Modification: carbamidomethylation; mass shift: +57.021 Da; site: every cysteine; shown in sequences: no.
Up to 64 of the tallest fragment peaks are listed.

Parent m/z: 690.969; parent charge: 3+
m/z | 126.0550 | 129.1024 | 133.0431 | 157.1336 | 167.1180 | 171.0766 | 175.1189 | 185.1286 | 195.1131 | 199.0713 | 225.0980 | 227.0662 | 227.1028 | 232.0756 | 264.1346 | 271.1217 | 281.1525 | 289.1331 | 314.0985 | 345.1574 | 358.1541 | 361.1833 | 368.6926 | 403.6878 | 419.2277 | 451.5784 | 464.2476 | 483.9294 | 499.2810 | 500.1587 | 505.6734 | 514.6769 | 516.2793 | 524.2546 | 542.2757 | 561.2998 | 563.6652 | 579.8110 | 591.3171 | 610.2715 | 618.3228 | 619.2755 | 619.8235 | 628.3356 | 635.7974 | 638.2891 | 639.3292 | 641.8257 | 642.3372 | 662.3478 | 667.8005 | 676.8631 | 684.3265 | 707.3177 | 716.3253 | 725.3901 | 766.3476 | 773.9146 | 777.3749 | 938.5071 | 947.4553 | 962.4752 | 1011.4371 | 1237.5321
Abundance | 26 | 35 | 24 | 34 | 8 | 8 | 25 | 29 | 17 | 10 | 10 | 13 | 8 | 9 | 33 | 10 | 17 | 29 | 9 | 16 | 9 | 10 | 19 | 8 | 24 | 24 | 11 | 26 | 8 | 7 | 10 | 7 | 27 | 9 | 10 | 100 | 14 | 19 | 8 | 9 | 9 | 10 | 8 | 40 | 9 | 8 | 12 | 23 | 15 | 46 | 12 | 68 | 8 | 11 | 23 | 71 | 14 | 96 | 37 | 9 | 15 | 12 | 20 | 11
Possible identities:
* IACKS(+79.97)PPPESM(+15.99)DTPTSTR - 0.99
Theoretical neutral mass: 2069.8799 Da
Matched intensity: 39%
Bond coverage: 11 of 17
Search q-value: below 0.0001
From protein: Proliferation marker protein Ki-67 (MKI67, P46013)
Residues: 2101-2118
Neutral mass: 2069.885 Da
Residues whose order the peaks leave open: I1-A2, K4-S5, P8-E9, S10-M11, T15-T17
Assignments: 175.1189: y1; 464.2476: y4; 561.2998: y5; 281.1525: y5^2; 662.3478: y6; 777.3749: y7; 1011.4371: y9; 1237.5321: y11; 619.2755: y11^2; 667.8005: y12^2; 716.3253: y13^2; 185.1286: b2; 345.1574: b3; 610.2715: y11-H2O^2; 635.7974: y12-CH4SO^2; 684.3265: y13-CH4SO^2; 707.3177: y13-H2O^2; 167.1180: b2-H2O; 542.2757: b5-H3PO4; 639.3292: b6-H3PO4; 368.6926: b7-H3PO4^2; 962.4752: b9-H3PO4; 157.1336: a2; 133.0431: Imm-C(cam)

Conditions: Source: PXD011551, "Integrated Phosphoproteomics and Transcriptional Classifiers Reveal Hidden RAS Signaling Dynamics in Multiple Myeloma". Species of origin: Homo sapiens. Recorded for this sample: health: multiple myeloma; strain: MM.1S; extract: phosphopeptide enrichment (Fe3+-IMAC). Proteins were subjected to digestion with trypsin. Instrument used: Q Exactive Plus. Fragmentation used: HCD.